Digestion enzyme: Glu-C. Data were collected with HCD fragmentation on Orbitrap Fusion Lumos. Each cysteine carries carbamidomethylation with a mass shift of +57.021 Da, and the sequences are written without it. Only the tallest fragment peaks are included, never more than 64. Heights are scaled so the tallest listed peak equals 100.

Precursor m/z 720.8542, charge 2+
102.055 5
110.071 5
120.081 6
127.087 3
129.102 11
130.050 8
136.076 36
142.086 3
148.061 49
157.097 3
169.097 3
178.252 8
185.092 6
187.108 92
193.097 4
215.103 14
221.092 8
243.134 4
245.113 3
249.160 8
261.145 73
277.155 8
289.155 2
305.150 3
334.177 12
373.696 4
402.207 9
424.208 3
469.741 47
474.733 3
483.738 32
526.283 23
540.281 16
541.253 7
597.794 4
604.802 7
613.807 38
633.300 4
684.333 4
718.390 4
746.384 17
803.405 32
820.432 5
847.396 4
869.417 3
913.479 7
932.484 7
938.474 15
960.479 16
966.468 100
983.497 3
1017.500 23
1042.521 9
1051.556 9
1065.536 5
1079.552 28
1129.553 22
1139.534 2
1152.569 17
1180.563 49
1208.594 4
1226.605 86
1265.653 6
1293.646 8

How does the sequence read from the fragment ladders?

Precursor (2+) at m/z 720.8542: neutral mass 1439.694 Da.

The y series goes from the C-terminus, and its starting value is water plus a proton (19.018):
y1 148.061: +129.043 = E
y2 261.145: +113.084 = L/I
y3 424.208: +163.063 = Y
y 913.479: +489.271 = unidentified residues
y 1042.521: +129.042 = E
y 1129.553: +87.032 = S
y 1226.605: +97.052 = P
From the last y ion up to MH+: 214.10 = tentatively D + V, order unknown

With a proton (1.007) as the starting point, the b ladder from the N-terminus reads:
b2 215.103: +214.096 = tentatively D + V, order unknown
b 684.333: +469.230 = unidentified residues
b 847.396: +163.063 = Y
b 960.479: +113.083 = L/I
b 1017.500: +57.021 = G
b 1180.563: +163.063 = Y
b 1293.646: +113.083 = L/I
(MH+ - H2O) less the final b ion: 129.04 = E

The complement of y 913.479 lies 156.10 from b 684.333: R

These singly charged ions give only part of the sequence: (214.096 Da)PSERYLGYLE. Each L may be isoleucine.

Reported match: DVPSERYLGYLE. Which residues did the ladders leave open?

DV accounts for the 214.096 gap (calc. 214.095).
Whole peptide: calculated 1439.693 Da, measured 1439.694.

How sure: very high, 99%
Peak labels:
102.055,imm. E
130.050,y(1)-H2O
136.076,imm. Y
148.061,y(1)
157.097,internal-PS-CO
185.092,internal-PS
187.108,a(2)
193.097,internal-GY-CO
215.103,b(2)
221.092,internal-GY
243.134,y(2)-H2O
249.160,internal-YL-CO
261.145,y(2)
277.155,internal-YL
334.177,internal-YLG
424.208,y(3)
604.802,y(10)-H2O^2+
613.807,y(10)^2+
633.300,internal-PSERY
684.333,b(6)
746.384,internal-PSERYL
847.396,b(7)
913.479,y(7)
932.484,a(8)
960.479,b(8)
1017.500,b(9)
1042.521,y(8)
1129.553,y(9)
1152.569,a(10)
1180.563,b(10)
1208.594,y(10)-H2O
1226.605,y(10)
1265.653,a(11)
1293.646,b(11)